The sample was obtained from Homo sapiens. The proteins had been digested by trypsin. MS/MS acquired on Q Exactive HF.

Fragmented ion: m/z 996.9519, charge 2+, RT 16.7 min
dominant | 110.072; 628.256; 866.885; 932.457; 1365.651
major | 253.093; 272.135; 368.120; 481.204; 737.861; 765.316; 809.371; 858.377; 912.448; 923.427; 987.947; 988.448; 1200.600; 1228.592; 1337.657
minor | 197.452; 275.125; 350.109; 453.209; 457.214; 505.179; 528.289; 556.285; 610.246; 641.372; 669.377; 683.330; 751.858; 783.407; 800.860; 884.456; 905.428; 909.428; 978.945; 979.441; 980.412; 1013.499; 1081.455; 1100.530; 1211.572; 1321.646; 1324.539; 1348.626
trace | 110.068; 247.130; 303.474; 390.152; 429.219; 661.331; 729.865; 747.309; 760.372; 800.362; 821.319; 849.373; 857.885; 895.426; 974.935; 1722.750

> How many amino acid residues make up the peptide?
The peptide is 17 residues long.

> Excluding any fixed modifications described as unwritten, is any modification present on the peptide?
No, none to report.

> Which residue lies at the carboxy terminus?
Glutamate, symbol E.

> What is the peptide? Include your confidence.
RDGQVINETSQHHDDLE
Estimated confidence: 99%

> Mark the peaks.
H immonium	110.07
internal-HH-CO	247.13
internal-HD	253.09
b2	272.14
internal-HH	275.13
internal-HDD	368.12
internal-HHD	390.15
a4	429.22
b4	457.21
internal-HDDL	481.20
internal-HHDD	505.18
a5	528.29
b5	556.29
y5-H2O	610.25
y5	628.26
b12^2	683.33
y6-H2O	747.31
b13^2	751.86
y6	765.32
b7	783.41
b14-H2O^2	800.36
b14-NH3^2	800.86
b14^2	809.37
b15-H2O^2	857.89
b15-NH3^2	858.38
b15^2	866.89
a8	884.46
b8-NH3	895.43
b8	912.45
b16^2	923.43
y8	980.41
precursor-H2O^2	987.95
precursor-NH3^2	988.45
b9	1013.50
y9	1081.46
b10	1100.53
a11	1200.60
b11-NH3	1211.57
b11	1228.59
y11	1324.54
a12	1337.66
b12-NH3	1348.63
b12	1365.65

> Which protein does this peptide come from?
Vimentin (VIM, P08670), residues 450 to 466.

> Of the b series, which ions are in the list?
b2, b4, b5, b7, b8, b9, b10, b11, b12, b13, b14, b15 and b16.

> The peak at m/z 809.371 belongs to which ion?
What appears at m/z 809.371 is b14^2, namely the first 14 residues (RDGQVINETSQHHD), charge 2+.